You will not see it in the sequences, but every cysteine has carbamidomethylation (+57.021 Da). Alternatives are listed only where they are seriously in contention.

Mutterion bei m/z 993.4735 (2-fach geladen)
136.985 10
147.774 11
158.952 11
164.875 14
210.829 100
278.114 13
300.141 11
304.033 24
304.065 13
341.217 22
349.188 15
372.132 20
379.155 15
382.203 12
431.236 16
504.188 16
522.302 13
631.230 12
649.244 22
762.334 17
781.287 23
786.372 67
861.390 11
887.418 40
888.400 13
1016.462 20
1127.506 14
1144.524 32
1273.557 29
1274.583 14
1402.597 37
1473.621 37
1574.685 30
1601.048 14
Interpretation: LLNATAEEQETPEEAANR
Est. probability: 0.99
PTMs: none | Precursor error: -0.7 ppm | Share of listed intensity explained: 45% | Cleavages seen: 10 of 17 | From protein: Cyclic phosphodiesterase-like protein (TGME49_249780, A0A125YP35) | Residues: 236-253 | Residues the ladder does not order: L1-N3, P12-E14, A15-R18
Annotation:
| m/z | ion |
|---|---|
| 341.217 | b3 |
| 431.236 | y4 |
| 786.372 | y7 |
| 887.418 | y8 |
| 1016.462 | y9 |
| 1127.506 | y10-NH3 |
| 1144.524 | y10 |
| 1273.557 | y11 |
| 1402.597 | y12 |
| 1473.621 | y13 |
| 1574.685 | y14 |

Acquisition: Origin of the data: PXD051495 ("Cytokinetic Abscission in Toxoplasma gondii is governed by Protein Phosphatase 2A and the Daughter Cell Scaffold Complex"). Source species: Toxoplasma gondii. The study characterizes a predicted protein phosphatase 2A complex (PP2A-2) and Daughter Cell Scaffold proteins needed for cytokinetic abscission in Toxoplasma gondii tachyzoites. Co-immunoprecipitation of epitope-tagged PP2A-A2 (myc) and PP2A-C2 (Ty) from conditional knockdown strains, with the parental DiCre strain as control, was analysed by mass spectrometry to find interacting partners, in one biological replicate; the soluble input fraction was also analysed. Parasite lysates immunoprecipitated with anti-Ty or anti-myc on protein A beads; iST kit (IP) or urea/trypsin in-solution digestion (input); nanoLC C18 90 min gradient, Q Exactive HF, data-dependent HCD. Digest: trypsin. The mass spectrometer used for acquisition was Q Exactive HF.